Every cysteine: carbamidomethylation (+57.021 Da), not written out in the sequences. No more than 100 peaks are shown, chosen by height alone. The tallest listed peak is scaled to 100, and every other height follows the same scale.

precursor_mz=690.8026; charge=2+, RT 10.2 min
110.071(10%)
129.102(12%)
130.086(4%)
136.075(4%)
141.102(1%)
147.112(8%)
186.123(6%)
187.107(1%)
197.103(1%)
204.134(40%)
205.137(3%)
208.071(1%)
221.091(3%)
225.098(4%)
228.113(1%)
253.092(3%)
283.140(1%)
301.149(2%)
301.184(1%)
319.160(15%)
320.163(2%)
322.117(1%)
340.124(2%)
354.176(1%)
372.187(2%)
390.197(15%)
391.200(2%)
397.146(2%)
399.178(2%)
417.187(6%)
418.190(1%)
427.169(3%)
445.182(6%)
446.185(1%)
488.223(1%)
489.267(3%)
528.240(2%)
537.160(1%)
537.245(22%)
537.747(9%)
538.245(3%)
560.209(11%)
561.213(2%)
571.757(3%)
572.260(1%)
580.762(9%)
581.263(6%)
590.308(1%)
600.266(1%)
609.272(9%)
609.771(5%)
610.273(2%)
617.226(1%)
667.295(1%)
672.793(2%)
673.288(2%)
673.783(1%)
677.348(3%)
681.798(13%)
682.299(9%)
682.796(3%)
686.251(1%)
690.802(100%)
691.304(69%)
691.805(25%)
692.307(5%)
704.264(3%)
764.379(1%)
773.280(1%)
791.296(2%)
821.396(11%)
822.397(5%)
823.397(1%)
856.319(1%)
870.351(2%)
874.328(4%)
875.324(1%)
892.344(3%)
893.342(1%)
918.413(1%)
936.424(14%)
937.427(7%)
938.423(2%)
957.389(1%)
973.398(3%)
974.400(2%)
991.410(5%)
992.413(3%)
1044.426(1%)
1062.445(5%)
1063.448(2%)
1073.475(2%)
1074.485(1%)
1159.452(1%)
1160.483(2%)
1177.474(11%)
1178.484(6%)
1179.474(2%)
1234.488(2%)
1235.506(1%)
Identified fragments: 147.112 -> y1, 204.134 -> y2, 319.160 -> y3, 390.197 -> y4, 489.267 -> y5, 590.308 -> y6, 677.348 -> y7, 764.379 -> y8, 821.396 -> y9, 936.424 -> y10, 1073.475 -> y11, 537.245 -> y11++, 580.762 -> y12++, 609.272 -> y13++, 221.091 -> b2, 445.182 -> b4, 560.209 -> b5, 617.226 -> b6, 704.264 -> b7, 791.296 -> b8, 892.344 -> b9, 991.410 -> b10, 1062.445 -> b11, 1177.474 -> b12, 1234.488 -> b13, 129.102 -> y1-H2O, 130.086 -> y1-NH3, 186.123 -> y2-H2O, 187.107 -> y2-NH3, 301.149 -> y3-H2O, 372.187 -> y4-H2O, 918.413 -> y10-H2O, 528.240 -> y11-H2O++, 571.757 -> y12-H2O++, 600.266 -> y13-H2O++, 427.169 -> b4-H2O, 686.251 -> b7-H2O, 773.280 -> b8-H2O, 874.328 -> b9-H2O, 973.398 -> b10-H2O, 1044.426 -> b11-H2O, 1159.452 -> b12-H2O, 417.187 -> a4, 681.798 -> prec-H2O++, 690.802 -> prec++, 197.103 -> int. SH-CO, 225.098 -> int. SH, 253.092 -> int. HD, 340.124 -> int. SHD, 397.146 -> int. GSHD, 110.071 -> immonium H, 136.075 -> immonium Y, 205.137 -> y2 iso1, 320.163 -> y3 iso1, 391.200 -> y4 iso1, 418.190 -> a4 iso1, 446.185 -> b4 iso1, 537.747 -> y11++ iso1, 538.245 -> y11++ iso2, 561.213 -> b5 iso1, 572.260 -> y12-H2O++ iso1, 581.263 -> y12++ iso1, 609.771 -> y13++ iso1, 610.273 -> y13++ iso2, 682.299 -> prec-H2O++ iso1, 682.796 -> prec-H2O++ iso2, 691.304 -> prec++ iso1, 691.805 -> prec++ iso2, 692.307 -> prec++ iso3, 822.397 -> y9 iso1, 823.397 -> y9 iso2, 875.324 -> b9-H2O iso1, 893.342 -> b9 iso1, 937.427 -> y10 iso1, 938.423 -> y10 iso2, 974.400 -> b10-H2O iso1, 992.413 -> b10 iso1, 1063.448 -> b11 iso1, 1074.485 -> y11 iso1, 1178.484 -> b12 iso1
Match: YGSHDGSSTVADGK (confidence 0.99)
Modified residues: none; Formula: C56H85N17O24; Bond coverage: 13 of 13; Organism: Homo sapiens; Residues the ladder does not order: none

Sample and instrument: The biological material was derived from Homo sapiens. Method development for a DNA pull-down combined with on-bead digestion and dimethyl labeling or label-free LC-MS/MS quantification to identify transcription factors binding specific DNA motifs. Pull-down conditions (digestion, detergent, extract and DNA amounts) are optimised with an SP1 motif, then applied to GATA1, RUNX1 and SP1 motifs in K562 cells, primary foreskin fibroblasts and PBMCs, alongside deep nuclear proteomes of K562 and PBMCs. The sample: strain: K562; treatment: none (nuclear proteome); extract: nuclear extract, FASP digest; method: label-free, SAX fractionation; fraction: SAX pH 8. Enzymatic digestion was performed using trypsin. Fragmentation method: HCD.